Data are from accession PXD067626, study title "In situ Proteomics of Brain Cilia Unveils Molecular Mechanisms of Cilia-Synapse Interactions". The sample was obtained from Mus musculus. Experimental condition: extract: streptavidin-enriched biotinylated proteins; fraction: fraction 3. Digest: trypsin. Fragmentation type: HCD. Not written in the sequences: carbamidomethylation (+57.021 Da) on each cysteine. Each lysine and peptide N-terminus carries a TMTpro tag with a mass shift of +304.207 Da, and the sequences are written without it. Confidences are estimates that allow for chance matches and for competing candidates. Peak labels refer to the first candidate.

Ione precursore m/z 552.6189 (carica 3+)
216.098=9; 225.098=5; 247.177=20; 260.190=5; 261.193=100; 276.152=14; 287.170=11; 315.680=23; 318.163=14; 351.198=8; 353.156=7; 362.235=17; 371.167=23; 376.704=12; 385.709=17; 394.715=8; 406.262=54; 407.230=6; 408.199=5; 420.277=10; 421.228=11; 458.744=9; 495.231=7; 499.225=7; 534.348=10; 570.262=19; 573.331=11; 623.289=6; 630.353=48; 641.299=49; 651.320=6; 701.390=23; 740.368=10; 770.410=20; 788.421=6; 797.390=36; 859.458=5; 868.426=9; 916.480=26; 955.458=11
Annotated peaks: 216.098 (y2-H2O); 225.098 (int HS); 353.156 (y3-H2O); 362.235 (b1); 371.167 (y3); 408.199 (int AAQH); 499.225 (y4); 570.262 (y5); 573.331 (b3); 623.289 (y6-H2O); 630.353 (b4); 641.299 (y6); 701.390 (b5); 740.368 (y7); 770.410 (b6-H2O); 788.421 (b6); 797.390 (y8); 859.458 (b7); 868.426 (y9); 916.480 (b8); 955.458 (y10)
Sequence: GPNGASAGVAAQHSQ (confidence 99%)
Chemical formula: C62[13C]7H111N21[15N]2O24
Calculated mass: 1654.8348 Da
Precursor error: +0.1 ppm
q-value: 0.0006
Organism: Mus musculus
Precursor neutral mass: 1654.835 Da
Stretches of unproven order: P2-N3, H13-Q15